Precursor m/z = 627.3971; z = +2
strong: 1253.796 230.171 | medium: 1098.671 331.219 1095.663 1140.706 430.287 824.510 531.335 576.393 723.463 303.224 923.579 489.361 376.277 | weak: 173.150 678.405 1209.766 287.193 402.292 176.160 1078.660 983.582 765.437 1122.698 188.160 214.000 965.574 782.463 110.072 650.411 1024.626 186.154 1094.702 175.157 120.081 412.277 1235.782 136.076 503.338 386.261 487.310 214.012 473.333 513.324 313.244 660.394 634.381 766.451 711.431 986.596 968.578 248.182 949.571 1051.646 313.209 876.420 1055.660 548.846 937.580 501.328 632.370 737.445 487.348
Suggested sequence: [TMT6plex]-TVTFSK[TMT6plex]L, probability 99%
Modified residues: a TMT 6/10/11-plex tag on the N-terminus and a TMT 6/10/11-plex tag on K6; Chemical formula: C53[13C]8H102N10[15N]2O15; Calculated monoisotopic mass: 1252.7797 Da; Mass error: -0.0 ppm; Matched intensity: 61%; Protein: Delta(3,5)-Delta(2,4)-dienoyl-CoA isomerase, mitochondrial (ECH1, Q13011); Organism: Homo sapiens
Peak identities: 1253.796: precursor | 230.171: whole tag | 331.219: b1 | 430.287: b2 | 824.510: y5 | 531.335: b3 | 576.393: y3 | 723.463: y4 | 303.224: a1 | 923.579: y6 | 489.361: y2 | 678.405: b4 | 402.292: a2 | 765.437: b5 | 1122.698: b6 | 650.411: a4 | 1094.702: a6 | 120.081: imm(F) | 412.277: b2-H2O | 503.338: a3 | 513.324: b3-H2O | 660.394: b4-H2O | 737.445: a5

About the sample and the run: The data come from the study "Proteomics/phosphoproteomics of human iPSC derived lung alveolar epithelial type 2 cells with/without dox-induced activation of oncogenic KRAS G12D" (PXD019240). This sample is of Homo sapiens origin. Sample details: strain: iPSC line with NKX2-1 GFP and SFTPC tdTomato reporters; material: iPSC-derived alveolar epithelial type 2 cells; genotype: doxycycline-inducible KRAS G12D in AAVS1; extract: whole proteome; tmt mix: doxycycline vs vehicle. Digestion was done with trypsin. The mass spectrometer was Q Exactive HF-X. Fragments with a clear isotope pattern were recalculated as singly charged ions.